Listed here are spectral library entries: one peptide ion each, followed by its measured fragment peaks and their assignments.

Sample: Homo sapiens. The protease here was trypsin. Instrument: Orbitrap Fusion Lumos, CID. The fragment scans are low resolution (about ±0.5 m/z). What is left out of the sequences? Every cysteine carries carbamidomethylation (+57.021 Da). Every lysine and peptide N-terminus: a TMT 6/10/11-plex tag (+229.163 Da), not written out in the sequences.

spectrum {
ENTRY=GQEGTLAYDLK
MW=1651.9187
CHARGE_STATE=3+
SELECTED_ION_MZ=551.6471
# m/z	Relative	Annotation
279.10	3
350.18	6
375.33	6
376.27	83	y1
377.26	22	y1 13C
384.43	24	y4 2+
399.43	26	b6-H2O 2+
400.34	5
404.96	3
408.48	27	b6 2+
420.16	10	y5 2+
427.55	5
429.46	4
435.11	6
444.00	100	b7 2+
444.81	8
463.35	8
476.56	6
485.85	5
489.38	33	y2
490.37	12	y2 13C
494.89	5
516.60	4
519.64	6
525.62	83	b8 2+
526.42	6
530.62	4
531.32	4
534.44	4
536.72	11
539.23	4
540.20	15
542.44	33
543.35	4
546.07	9
568.13	3
574.04	10	b9-H2O 2+
582.12	4
583.20	42	b9 2+
584.07	3
586.41	4	y3-H2O
587.42	4
599.63	8
604.41	38	y3
605.40	24
630.77	5
639.78	100	b10 2+
684.17	3
692.91	3
702.35	7	b5
703.49	5
705.65	4
728.40	5
749.46	8	y4-H2O
750.54	4
767.50	20	y4
768.49	21
815.48	13	b6
816.46	8	b6 13C
839.41	4
886.50	17	b7
887.48	22
1164.61	4	b9
1165.62	8
}
P(correct): 0.99

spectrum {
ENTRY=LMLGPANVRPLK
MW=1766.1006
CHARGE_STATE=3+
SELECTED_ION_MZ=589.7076
# m/z	Relative	Annotation
230.18	14
315.30	6	a1
343.33	15	b1
376.32	68	y1
377.32	9	y1 13C
431.45	6
432.36	6
448.23	6
473.36	5
474.39	23	b2
475.45	10	b2 13C
478.29	5	y6 2+
489.38	22	y2
490.39	9	y2 13C
513.43	6	b8 2+
518.74	6
519.47	25
533.25	5
539.84	25
547.53	16
548.33	5
556.98	41
558.08	5
559.42	7	a3
560.42	6
561.27	10
562.41	11	y8 2+
565.83	34
568.23	14
569.57	17
570.26	6
571.88	7
573.19	7
574.96	8
577.46	6
578.30	10
580.73	33
583.96	11	parent-H2O 3+
603.81	12
623.12	24
627.79	5
631.51	7
632.44	7
644.49	19	b4
647.58	22	y10 2+
660.94	13
687.60	7
690.39	5
696.50	8	b11 2+
705.72	8
713.09	48	y11 2+
725.54	9	y4-NH3
731.61	7
769.53	24
796.64	8
797.98	5
803.45	9
805.31	100
806.35	44
807.09	37
812.53	7	b6
834.77	5
884.78	14
926.63	8	b7
}
P(correct): 0.99

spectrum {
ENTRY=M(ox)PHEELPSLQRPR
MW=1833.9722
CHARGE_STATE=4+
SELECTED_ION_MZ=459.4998
# m/z	Relative	Annotation
260.19	4
274.24	3
292.29	7
306.23	3
338.77	2
370.86	2
376.29	1
403.13	3
409.12	1
410.27	1
411.39	1
421.30	1
423.71	2
427.40	10	y7 2+
435.29	5
436.74	5
438.25	2
439.12	10
442.87	2
443.61	100
444.70	2
445.79	2
447.37	1
449.90	3
450.69	5
452.25	3
453.50	2
455.00	1
483.93	4	y8 2+
487.10	1
491.83	3	b6 2+
492.95	2
539.35	3
547.48	1
548.41	9	y9 2+
557.41	1
574.87	3
583.83	1
593.41	1
603.79	2
610.04	3
611.23	2
612.98	18	y10 2+
620.33	2
621.88	1
682.37	1
}
P(correct): 0.98

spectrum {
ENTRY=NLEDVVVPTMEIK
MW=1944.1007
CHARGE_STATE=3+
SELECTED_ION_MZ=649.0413
# m/z	Relative	Annotation
327.33	8
376.31	73	y1
377.30	20	y1 13C
391.45	15
400.55	21
433.38	8
435.94	35
450.38	35	b6 2+
459.24	20
465.32	24
474.38	100	y6 2+
488.52	12
489.42	36	y2
490.37	14	y2 13C
491.41	19
499.93	48	b7 2+
523.92	15	y7 2+
528.51	10
529.40	8
537.94	7
546.45	48
547.50	37
548.50	22
569.37	8	b3-NH3
570.31	19
592.84	14
593.53	9
599.72	7
607.42	7
616.60	8
618.46	28	y3
619.46	8	y3 13C
620.58	17
631.19	25
632.55	27
633.53	22
634.63	27
636.84	18
637.63	11
640.02	50
690.84	56
691.50	84
700.38	18
728.21	44
728.98	60	b11 2+
734.47	15
749.51	10	y4
760.26	11
784.86	19
785.53	97	b12 2+
800.53	13	b5
809.67	10
853.66	16
861.96	29
862.61	52
870.58	20
871.61	13
899.66	33	b6
929.77	8
947.62	52	y6
948.61	8	y6 13C
956.64	14
998.67	86	b7
999.60	12	b7 13C
}
P(correct): 0.99